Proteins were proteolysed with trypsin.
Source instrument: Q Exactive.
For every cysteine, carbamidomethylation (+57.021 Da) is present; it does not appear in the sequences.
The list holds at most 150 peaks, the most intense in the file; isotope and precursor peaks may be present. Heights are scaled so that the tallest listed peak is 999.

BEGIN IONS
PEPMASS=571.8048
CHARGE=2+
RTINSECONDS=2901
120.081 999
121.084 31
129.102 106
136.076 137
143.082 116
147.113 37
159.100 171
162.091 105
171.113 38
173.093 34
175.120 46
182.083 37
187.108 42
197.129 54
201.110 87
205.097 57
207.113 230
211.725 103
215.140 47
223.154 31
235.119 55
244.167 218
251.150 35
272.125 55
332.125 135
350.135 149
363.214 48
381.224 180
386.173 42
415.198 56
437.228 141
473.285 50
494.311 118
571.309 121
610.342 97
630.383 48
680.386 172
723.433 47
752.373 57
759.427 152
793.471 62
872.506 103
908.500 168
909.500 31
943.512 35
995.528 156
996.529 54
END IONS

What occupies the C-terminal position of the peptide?
Lysine, K.

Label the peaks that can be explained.
ion	m/z
y1	147.113
y2	244.167
y3	381.224
y4	494.311
y5	680.386
y6	793.471
y7	908.500
y8	995.528
b3	350.135
y1-H2O	129.102
y3-H2O	363.214
b3-H2O	332.125
a2	207.113
internal-LH-CO	223.154
internal-HP	235.119
internal-LH	251.150
internal-DLW	415.198
internal-WLH	437.228
imm F	120.081
imm F iso1	121.084
y7 iso1	909.500
y8 iso1	996.529

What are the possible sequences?
FSDLWLHPK [0.99]

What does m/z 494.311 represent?
What appears at m/z 494.311 is y4, namely the last 4 residues (LHPK), charge 1+.

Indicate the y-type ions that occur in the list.
y1, y2, y3, y4, y5, y6, y7 and y8.